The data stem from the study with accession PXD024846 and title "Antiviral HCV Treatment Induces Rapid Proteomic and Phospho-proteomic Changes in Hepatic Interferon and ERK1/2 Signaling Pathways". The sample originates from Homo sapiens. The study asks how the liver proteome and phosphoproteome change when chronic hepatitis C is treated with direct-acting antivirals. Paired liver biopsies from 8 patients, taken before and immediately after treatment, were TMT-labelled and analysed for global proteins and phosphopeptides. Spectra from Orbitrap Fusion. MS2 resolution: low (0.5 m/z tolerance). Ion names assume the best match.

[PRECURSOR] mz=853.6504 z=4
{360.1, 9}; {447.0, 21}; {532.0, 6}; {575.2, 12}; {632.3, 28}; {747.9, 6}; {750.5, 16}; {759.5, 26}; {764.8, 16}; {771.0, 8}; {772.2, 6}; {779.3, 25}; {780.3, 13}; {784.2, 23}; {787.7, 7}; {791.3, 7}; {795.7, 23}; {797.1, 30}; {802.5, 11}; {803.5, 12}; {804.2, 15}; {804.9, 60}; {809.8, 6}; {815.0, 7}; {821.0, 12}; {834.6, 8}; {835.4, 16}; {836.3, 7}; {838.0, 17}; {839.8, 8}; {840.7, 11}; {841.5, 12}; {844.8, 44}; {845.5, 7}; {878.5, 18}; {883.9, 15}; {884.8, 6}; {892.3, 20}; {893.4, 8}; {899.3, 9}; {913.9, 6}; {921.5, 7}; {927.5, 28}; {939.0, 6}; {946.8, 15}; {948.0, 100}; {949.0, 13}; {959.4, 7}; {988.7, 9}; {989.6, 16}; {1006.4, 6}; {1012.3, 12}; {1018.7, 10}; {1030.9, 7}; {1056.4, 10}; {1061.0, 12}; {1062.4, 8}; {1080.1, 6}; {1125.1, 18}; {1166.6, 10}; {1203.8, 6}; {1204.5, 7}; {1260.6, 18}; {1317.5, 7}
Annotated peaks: {"360.1": "y4", "575.2": "y7 +GAS", "632.3": "y8 +G", "779.3": "y9 +M[Oxidation]", "892.3": "y10 +L", "1062.4": "y12 +GL", "759.5": "y16²⁺", "835.4": "b7", "989.6": "b9 +PG", "883.9": "b16²⁺", "948.0": "b17²⁺ +Q", "1061.0": "b19²⁺ +PE", "1125.1": "b20²⁺ +Q", "1204.5": "b22²⁺ +TG", "1260.6": "b23²⁺ +L", "1317.5": "b24²⁺ +L", "899.3": "b17-H3PO4²⁺", "939.0": "b17-H2O²⁺", "1166.6": "b21-H2O²⁺", "447.0": "y5 or y10²⁺", "780.3": "y9 iso1", "836.3": "b7 iso1", "893.4": "y10 iso1"}
Peptide call: [TMT6plex]-GAPPPGEPGLS[Phospho]HSGSEQPEQTGLLM[Oxidation]GGASGGAR
Probability: 55%
Other contenders: [TMT6plex]-GAPPPGEPGLSHSGS[Phospho]EQPEQTGLLM[Oxidation]GGASGGAR 25%; [TMT6plex]-GAPPPGEPGLSHS[Phospho]GSEQPEQTGLLM[Oxidation]GGASGGAR 20%
Protein: Basal cell adhesion molecule (BCAM, P50895)
Position in protein: 586-618
Organism: Homo sapiens